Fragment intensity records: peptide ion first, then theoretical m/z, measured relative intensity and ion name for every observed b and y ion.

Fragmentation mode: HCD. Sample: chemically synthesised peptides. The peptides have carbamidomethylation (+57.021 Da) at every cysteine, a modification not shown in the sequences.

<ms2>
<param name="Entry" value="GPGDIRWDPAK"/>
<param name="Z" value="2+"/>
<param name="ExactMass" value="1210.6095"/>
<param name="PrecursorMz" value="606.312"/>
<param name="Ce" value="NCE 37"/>
<mz>147.11 155.08 212.10 218.15 315.20 327.13 440.21 443.25 449.21 497.74 577.80 596.32 772.41 782.39 885.49 897.42 1000.52 1057.54 1065.51</mz>
<intensity>0.43 0.08 0.04 0.26 0.76 0.07 0.03 0.05 0.06 0.01 0.01 0.07 0.03 0.02 0.10 1.00 0.02 0.07 0.09</intensity>
<ann>"y1" "b2" "b3" "y2" "y3" "b4" "b5" "y7++" "b8++" "b9++" "y10++" "b6" "y6" "b7" "y7" "b8" "y8" "y9" "b10"</ann>
</ms2>

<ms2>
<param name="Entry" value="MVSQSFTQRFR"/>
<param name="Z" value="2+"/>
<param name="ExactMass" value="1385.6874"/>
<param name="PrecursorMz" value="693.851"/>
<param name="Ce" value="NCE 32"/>
<mz>175.12 231.12 318.15 322.19 471.25 533.24 535.28 578.80 628.33 707.39 854.46 941.50 1065.51 1156.59 1212.58</mz>
<intensity>0.79 0.67 0.15 1.00 0.11 0.12 0.14 0.56 0.25 0.14 0.09 0.21 0.15 0.19 0.19</intensity>
<ann>"y1" "b2" "b3" "y2" "y7++" "b5" "y8++" "y9++" "y10++" "y5" "y6" "y7" "b9" "y9" "b10"</ann>
</ms2>

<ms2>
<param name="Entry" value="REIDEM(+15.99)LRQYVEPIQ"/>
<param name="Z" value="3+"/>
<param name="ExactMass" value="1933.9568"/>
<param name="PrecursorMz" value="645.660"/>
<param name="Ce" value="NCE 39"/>
<mz>147.08 260.16 286.15 357.21 395.67 399.24 514.26 530.27 594.30 643.30 675.83 711.36 725.36 768.87 789.88 838.41 903.42</mz>
<intensity>0.37 0.04 0.06 0.10 0.04 0.06 0.61 0.13 0.43 0.13 0.68 0.34 0.35 0.02 1.00 0.07 0.02</intensity>
<ann>"y1" "y2" "b2" "y3" "b6++" "b3" "b4" "b8++" "b9++" "b5" "b10++" "y11++" "b11++" "y12++" "b12++" "b13++" "b7"</ann>
</ms2>

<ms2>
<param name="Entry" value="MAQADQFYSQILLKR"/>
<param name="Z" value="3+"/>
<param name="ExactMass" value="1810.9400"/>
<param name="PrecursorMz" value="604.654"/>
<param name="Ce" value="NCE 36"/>
<mz>175.12 203.08 265.19 303.21 321.74 331.14 402.18 416.30 429.28 510.81 517.21 529.38 584.35 642.47 645.27 648.38 705.89 741.41 770.52 792.33 805.44 840.96 857.56 1020.62 1167.69 1295.75 1410.77 1481.81</mz>
<intensity>0.34 0.22 0.02 0.18 0.02 0.18 0.03 0.31 0.12 0.15 0.02 0.50 0.09 0.36 0.03 0.09 0.10 0.14 0.30 0.02 0.02 0.07 1.00 0.78 0.40 0.07 0.07 0.05</intensity>
<ann>"y1" "b2" "y4++" "y2" "y5++" "b3" "b4" "y3" "y7++" "y8++" "b5" "y4" "y9++" "y5" "b6" "y10++" "y11++" "y12++" "y6" "b7" "y13++" "y14++" "y7" "y8" "y9" "y10" "y11" "y12"</ann>
</ms2>